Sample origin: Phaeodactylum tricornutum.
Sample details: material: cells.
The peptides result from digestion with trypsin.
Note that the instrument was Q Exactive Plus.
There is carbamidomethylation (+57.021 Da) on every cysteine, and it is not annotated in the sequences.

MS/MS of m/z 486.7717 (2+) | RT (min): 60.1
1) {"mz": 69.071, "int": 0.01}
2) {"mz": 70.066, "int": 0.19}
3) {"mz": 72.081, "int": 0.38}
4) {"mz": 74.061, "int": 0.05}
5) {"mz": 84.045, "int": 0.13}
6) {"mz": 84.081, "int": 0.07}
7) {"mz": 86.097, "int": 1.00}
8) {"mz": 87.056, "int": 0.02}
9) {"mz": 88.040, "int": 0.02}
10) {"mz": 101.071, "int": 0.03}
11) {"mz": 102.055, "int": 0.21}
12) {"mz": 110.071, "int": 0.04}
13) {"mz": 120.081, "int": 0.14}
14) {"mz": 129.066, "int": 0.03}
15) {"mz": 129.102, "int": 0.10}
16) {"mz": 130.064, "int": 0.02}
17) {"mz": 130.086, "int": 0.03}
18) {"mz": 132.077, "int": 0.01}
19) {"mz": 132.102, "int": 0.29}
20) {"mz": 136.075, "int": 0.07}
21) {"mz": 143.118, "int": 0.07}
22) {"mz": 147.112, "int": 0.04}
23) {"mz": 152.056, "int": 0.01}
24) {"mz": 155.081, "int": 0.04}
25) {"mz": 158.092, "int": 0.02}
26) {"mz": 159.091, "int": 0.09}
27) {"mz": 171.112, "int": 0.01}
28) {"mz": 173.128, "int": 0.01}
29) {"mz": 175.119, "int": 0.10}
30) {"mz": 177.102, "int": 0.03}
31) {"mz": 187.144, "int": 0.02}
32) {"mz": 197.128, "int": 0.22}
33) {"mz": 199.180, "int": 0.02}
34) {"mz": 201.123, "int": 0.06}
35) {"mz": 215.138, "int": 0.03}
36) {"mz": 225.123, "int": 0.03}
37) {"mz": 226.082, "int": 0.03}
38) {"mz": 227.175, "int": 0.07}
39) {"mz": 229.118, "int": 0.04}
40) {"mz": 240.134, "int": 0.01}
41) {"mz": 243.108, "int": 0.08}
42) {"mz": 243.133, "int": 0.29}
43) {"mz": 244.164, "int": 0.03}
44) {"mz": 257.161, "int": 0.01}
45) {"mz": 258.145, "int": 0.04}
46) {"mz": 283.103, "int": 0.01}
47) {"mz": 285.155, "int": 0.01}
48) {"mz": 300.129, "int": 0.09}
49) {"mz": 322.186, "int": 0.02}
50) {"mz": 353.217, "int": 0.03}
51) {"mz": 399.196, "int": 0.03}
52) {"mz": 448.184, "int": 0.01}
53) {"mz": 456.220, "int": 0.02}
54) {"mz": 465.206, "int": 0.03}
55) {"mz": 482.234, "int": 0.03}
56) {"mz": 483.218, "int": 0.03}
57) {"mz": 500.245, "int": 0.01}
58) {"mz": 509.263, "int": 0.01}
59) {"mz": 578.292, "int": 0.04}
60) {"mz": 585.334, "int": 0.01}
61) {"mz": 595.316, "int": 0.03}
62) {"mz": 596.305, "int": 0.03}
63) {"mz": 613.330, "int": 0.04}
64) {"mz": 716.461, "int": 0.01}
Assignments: 132.102 y1 +I; 243.108 b2 +NQ; 300.129 b3 +G; 399.196 b4 +V; 500.245 b5 +T; 613.330 b6 +L; 243.133 y2-H2O; 226.082 b2-NH3; 283.103 b3-NH3; 482.234 b5-H2O; 483.218 b5-NH3; 595.316 b6-H2O; 596.305 b6-NH3; 87.056 a1; 585.334 a6; 173.128 VT-CO internal; 187.144 TL-CO internal; 197.128 TL-H2O internal; 201.123 VT internal; 215.138 TL internal; 229.118 VE internal; 240.134 GVT-H2O internal; 258.145 GVT internal; 285.155 QGV internal; 72.081 V immonium; 74.061 T immonium; 84.045 E-H2O immonium; 86.097 L/I immonium; 101.071 Q immonium; 102.055 E immonium
Best match: NQGVTLVEI (high, 99%)
Precursor mass error: +0.1 ppm | Bonds covered: 6 of 8 | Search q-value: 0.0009 | From protein: Mechanosensitive ion channel MscS domain-containing protein (PTTT1_LOCUS30426, A0A8J9S958) | Position in protein: 427-435 | Measured neutral mass: 971.529 Da | Residues whose order the peaks leave open: N1-Q2, V7-E8